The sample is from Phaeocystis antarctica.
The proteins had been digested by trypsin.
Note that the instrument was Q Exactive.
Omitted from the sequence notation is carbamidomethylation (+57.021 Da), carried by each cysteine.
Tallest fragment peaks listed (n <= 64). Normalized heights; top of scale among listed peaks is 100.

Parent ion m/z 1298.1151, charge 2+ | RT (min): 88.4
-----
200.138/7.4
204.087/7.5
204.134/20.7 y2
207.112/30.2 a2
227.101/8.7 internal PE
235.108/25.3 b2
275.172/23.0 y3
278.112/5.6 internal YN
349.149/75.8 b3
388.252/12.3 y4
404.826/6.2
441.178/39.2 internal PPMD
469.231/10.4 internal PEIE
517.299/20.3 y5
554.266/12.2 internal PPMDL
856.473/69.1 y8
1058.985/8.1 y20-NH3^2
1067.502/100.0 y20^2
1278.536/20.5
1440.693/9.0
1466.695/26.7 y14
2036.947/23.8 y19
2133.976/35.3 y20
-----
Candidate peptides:
1. AYNLPPMDLNGSTDSYPEIELAGK - highly likely
Molecular formula: C114H175N27O40S
Mass error: -2.1 ppm
Matched intensity: 92%
Bonds covered: 10 of 23
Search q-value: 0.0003
Neutral mass: 2594.216 Da
Order not fixed by the main ion series: A1-Y2, P6-N10, G11-Y16, P17-I19, G23-K24